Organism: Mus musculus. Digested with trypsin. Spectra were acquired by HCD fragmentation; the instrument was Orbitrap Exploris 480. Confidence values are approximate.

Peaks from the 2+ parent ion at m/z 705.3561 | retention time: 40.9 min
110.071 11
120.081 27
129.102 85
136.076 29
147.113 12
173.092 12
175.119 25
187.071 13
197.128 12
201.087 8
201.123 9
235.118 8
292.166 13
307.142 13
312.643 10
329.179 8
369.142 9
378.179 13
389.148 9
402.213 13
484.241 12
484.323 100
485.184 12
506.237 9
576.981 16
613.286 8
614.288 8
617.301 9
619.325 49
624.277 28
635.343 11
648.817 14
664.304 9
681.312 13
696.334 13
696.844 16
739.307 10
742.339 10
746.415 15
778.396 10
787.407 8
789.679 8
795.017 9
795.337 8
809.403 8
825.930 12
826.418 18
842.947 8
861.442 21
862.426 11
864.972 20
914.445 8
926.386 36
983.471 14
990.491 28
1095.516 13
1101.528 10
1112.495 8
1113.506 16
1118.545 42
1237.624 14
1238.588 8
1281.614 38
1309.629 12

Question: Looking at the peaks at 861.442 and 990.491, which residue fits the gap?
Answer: Observed difference: 129.049. Matching residue: glutamate (E). Residue mass: 129.043.

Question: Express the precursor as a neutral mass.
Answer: The expression (m/z − 1.00728) × 2 evaluates to 1408.698 Da.

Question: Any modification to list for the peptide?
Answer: The answer is no.

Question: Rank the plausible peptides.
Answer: KYQEDFDPLVR
Assignment confidence: firm, 99%

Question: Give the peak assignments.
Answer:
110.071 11 unknown
120.081 27 F immonium
129.102 85 unknown
136.076 29 Y immonium
147.113 12 unknown
173.092 12 unknown
175.119 25 y1
187.071 13 unknown
197.128 12 unknown
201.087 8 unknown
201.123 9 unknown
235.118 8 unknown
292.166 13 b2
307.142 13 unknown
312.643 10 unknown
329.179 8 unknown
369.142 9 unknown
378.179 13 unknown
389.148 9 unknown
402.213 13 b3-H2O
484.241 12 unknown
484.323 100 y4
485.184 12 unknown
506.237 9 unknown
576.981 16 unknown
613.286 8 unknown
614.288 8 unknown
617.301 9 unknown
619.325 49 unknown
624.277 28 unknown
635.343 11 unknown
648.817 14 unknown
664.304 9 b5
681.312 13 unknown
696.334 13 unknown
696.844 16 p-NH3^2
739.307 10 unknown
742.339 10 unknown
746.415 15 y6
778.396 10 unknown
787.407 8 unknown
789.679 8 unknown
795.017 9 unknown
795.337 8 unknown
809.403 8 unknown
825.930 12 unknown
826.418 18 unknown
842.947 8 unknown
861.442 21 y7
862.426 11 unknown
864.972 20 unknown
914.445 8 unknown
926.386 36 b7
983.471 14 unknown
990.491 28 y8
1095.516 13 unknown
1101.528 10 y9-NH3
1112.495 8 unknown
1113.506 16 unknown
1118.545 42 y9
1237.624 14 unknown
1238.588 8 unknown
1281.614 38 y10
1309.629 12 unknown

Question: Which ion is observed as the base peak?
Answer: Peak at m/z 484.323, assigned y4: the last 4 residues (PLVR), charge 1+.

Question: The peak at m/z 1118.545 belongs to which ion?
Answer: Assignment for m/z 1118.545: y9, i.e. the last 9 residues (QEDFDPLVR), charge 1+.

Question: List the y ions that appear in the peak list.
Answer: y1, y4, y6, y7, y8, y9 and y10.